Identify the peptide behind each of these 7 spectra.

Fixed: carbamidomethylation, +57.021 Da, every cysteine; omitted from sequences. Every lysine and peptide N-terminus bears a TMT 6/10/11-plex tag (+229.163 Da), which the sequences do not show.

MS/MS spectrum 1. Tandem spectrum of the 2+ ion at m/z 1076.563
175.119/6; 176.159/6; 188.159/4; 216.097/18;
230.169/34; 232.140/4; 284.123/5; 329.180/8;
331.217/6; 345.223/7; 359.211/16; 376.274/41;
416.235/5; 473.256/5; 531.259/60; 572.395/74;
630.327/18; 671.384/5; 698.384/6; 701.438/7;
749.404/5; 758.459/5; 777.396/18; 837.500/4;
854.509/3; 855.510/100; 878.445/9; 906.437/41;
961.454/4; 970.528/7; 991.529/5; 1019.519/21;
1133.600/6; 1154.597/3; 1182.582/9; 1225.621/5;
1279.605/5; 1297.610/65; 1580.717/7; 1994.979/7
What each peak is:
mz,ion
376.274,y1
572.395,y3
701.438,y4
758.459,y5
855.510,y6
970.528,y7
1133.600,y8
359.211,b1
416.235,b2
531.259,b3
630.327,b4
777.396,b5
906.437,b6
1019.519,b7
1182.582,b8
1297.610,b9
1580.717,b12
837.500,y6-H2O
1279.605,b9-H2O
331.217,a1
749.404,a5
878.445,a6
991.529,a7
284.123,int. PGE
230.169,intact tag
Sequence: EGDVFEIYDPGEPVK
Reliability: high, 99%
Monoisotopic mass: 2151.1141 Da; Bonds covered: 13 of 14; Source protein: DEP domain-containing protein 5 (NEMVEDRAFT_v1g102703, A7S342); Protein positions: 32-46; Measured neutral mass: 2151.111 Da

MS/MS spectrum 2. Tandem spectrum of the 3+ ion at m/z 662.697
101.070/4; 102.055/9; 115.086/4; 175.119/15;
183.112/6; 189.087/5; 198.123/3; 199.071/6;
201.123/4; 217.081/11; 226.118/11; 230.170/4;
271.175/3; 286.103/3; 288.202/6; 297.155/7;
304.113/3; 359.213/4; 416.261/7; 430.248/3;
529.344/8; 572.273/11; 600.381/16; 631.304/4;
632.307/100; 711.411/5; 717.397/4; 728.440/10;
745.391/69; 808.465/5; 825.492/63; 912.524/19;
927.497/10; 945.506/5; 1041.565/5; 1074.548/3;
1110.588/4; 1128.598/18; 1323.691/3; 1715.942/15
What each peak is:
mz,ion
175.119,y1
288.202,y2
416.261,y3
529.344,y4
600.381,y5
728.440,y6
825.492,y7
912.524,y8
1041.565,y9
1128.598,y10
359.213,b1
430.248,b2
632.307,b4
745.391,b5
945.506,b7
1074.548,b8
271.175,y2-NH3
711.411,y6-NH3
808.465,y7-NH3
1110.588,y10-H2O
927.497,b7-H2O
717.397,a5
183.112,int. IS-H2O
189.087,int. SE-CO
198.123,int. PQ-CO
199.071,int. SE-H2O
201.123,int. IS
217.081,int. SE
226.118,int. PQ
286.103,int. SES-H2O
297.155,int. PQA
304.113,int. SES
101.070,imm. Q
102.055,imm. E
230.170,intact tag
Sequence: EASDIISESPQALQLR
Reliability: high, 99%
Monoisotopic mass: 1985.0632 Da; Bonds covered: 14 of 15; Measured neutral mass: 1985.069 Da

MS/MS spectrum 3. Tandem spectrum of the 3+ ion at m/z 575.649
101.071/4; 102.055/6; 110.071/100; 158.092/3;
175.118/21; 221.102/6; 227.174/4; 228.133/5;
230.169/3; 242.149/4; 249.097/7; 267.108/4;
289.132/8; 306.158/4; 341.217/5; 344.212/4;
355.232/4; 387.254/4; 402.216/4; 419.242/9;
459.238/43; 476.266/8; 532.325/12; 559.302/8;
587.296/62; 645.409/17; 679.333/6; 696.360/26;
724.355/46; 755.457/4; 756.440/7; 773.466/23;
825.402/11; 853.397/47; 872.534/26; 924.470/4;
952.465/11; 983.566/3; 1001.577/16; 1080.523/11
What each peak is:
mz,ion
175.118,y1
306.158,y2
419.242,y3
532.325,y4
645.409,y5
773.466,y6
872.534,y7
1001.577,y8
344.212,b1
459.238,b2
587.296,b3
724.355,b4
853.397,b5
952.465,b6
1080.523,b7
158.092,y1-NH3
289.132,y2-NH3
402.216,y3-NH3
756.440,y6-NH3
983.566,y8-H2O
559.302,a3
696.360,a4
825.402,a5
924.470,a6
227.174,int. LI
228.133,int. VQ
242.149,int. QL
249.097,int. HE-H2O
267.108,int. HE
341.217,int. VQL
355.232,int. QLI
101.071,imm. Q
102.055,imm. E
110.071,imm. H
230.169,intact tag
Sequence: NDQHEVQLIIMR
Reliability: high, 99%
Monoisotopic mass: 1723.9242 Da; Bonds covered: 11 of 11; Source protein: E3 ubiquitin-protein ligase UBR4 (NEMVEDRAFT_v1g183554, A7RYW5); Protein positions: 61-72; Measured neutral mass: 1723.925 Da

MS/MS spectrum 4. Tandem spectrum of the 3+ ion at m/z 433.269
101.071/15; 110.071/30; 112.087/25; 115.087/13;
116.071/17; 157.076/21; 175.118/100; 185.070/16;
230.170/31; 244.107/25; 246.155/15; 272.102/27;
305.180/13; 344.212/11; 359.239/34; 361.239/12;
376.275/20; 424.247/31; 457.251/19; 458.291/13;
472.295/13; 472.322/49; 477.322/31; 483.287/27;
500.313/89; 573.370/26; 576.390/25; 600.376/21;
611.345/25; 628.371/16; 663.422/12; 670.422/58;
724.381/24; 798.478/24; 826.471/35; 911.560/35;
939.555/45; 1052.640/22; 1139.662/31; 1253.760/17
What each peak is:
mz,ion
175.118,y1
246.155,y2
359.239,y3
472.322,y4
573.370,y5
670.422,y6
798.478,y7
344.212,b1
500.313,b2
628.371,b3
826.471,b5
939.555,b6
1052.640,b7
483.287,b2-NH3
611.345,b3-NH3
600.376,a3
911.560,a6
101.071,imm. Q
112.087,imm. R-NH3
230.170,intact tag
Sequence: NRQPTIIAR
Reliability: high, 99%
Monoisotopic mass: 1296.7829 Da; Bonds covered: 8 of 8; Source protein: Metalloendopeptidase (NEMVEDRAFT_v1g140744, A7T0S0); Protein positions: 178-186; Measured neutral mass: 1296.785 Da

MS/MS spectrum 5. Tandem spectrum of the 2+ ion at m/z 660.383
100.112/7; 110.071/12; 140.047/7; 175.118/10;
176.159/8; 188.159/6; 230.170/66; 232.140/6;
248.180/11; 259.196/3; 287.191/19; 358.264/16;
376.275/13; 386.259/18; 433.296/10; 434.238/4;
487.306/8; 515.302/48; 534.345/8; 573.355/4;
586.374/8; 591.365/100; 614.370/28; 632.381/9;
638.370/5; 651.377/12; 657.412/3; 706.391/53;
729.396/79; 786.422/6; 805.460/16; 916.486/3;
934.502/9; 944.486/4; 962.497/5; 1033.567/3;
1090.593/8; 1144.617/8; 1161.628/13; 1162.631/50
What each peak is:
mz,ion
376.275,y1
433.296,y2
534.345,y3
591.365,y4
706.391,y5
805.460,y6
934.502,y7
1033.567,y8
287.191,b1
386.259,b2
515.302,b3
614.370,b4
729.396,b5
786.422,b6
944.486,b8
573.355,y4-H2O
916.486,y7-H2O
259.196,a1
358.264,a2
487.306,a3
586.374,a4
651.377,p-H2O++
230.170,intact tag
Sequence: GVEVDGTGK
Reliability: high, 99%
Monoisotopic mass: 1318.7498 Da; Bonds covered: 8 of 8; Source protein: Uncharacterized protein (NEMVEDRAFT_v1g215658, A7SQ26); Protein positions: 117-125; Measured neutral mass: 1318.751 Da

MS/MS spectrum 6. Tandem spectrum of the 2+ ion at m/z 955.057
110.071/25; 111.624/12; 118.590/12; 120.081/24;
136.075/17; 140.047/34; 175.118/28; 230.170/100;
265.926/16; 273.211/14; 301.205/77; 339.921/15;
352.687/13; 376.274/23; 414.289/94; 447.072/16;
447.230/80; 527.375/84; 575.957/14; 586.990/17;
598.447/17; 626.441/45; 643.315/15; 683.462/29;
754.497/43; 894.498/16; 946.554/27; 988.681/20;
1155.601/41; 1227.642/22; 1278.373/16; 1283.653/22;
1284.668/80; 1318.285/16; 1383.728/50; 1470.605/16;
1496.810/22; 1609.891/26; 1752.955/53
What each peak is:
mz,ion
175.118,y1
447.230,y5
1155.601,y12
1283.653,y14
301.205,b1
414.289,b2
527.375,b3
626.441,b4
683.462,b5
754.497,b6
273.211,a1
598.447,a4
230.170,intact tag
Sequence: ALLVGAPVIGLNDSGGAR
Reliability: fairly high, 90%
Monoisotopic mass: 1908.0996 Da; Bonds covered: 8 of 17; Source protein: Propionyl-CoA carboxylase beta chain, mitochondrial (NEMVEDRAFT_v1g188859, A7SED5); Protein positions: 156-173; Measured neutral mass: 1908.099 Da

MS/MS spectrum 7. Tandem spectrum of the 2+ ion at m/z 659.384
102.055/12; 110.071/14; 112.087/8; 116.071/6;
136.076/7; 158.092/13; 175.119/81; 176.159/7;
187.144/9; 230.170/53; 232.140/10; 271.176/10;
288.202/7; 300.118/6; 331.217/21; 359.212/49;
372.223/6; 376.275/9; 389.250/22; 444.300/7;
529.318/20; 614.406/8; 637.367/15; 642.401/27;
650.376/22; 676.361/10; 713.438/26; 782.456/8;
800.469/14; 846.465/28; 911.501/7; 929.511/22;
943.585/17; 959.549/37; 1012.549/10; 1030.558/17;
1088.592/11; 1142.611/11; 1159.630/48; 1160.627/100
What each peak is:
mz,ion
175.119,y1
288.202,y2
389.250,y3
676.361,y6
846.465,y8
959.549,y9
359.212,b1
529.318,b3
642.401,b4
713.438,b5
800.469,b6
929.511,b7
1030.558,b8
158.092,y1-NH3
271.176,y2-NH3
372.223,y3-NH3
782.456,b6-H2O
911.501,b7-H2O
1012.549,b8-H2O
331.217,a1
444.300,a2
614.406,a4
650.376,p-H2O++
102.055,imm. E
112.087,imm. R-NH3
230.170,intact tag
Sequence: ELGIASETIR
Reliability: high, 99%
Monoisotopic mass: 1316.7503 Da; Bonds covered: 9 of 9; Source protein: RING-type E3 ubiquitin transferase (NEMVEDRAFT_v1g238777, A7RJK8); Protein positions: 291-300; Measured neutral mass: 1316.753 Da

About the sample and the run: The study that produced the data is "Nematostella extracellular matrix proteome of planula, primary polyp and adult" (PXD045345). Sample from Nematostella vectensis. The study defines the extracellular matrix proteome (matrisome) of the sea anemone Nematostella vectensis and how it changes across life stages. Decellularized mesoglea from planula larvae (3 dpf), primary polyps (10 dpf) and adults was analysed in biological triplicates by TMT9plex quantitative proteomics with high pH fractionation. Peptides were generated by digestion with trypsin. MS instrument: Q Exactive.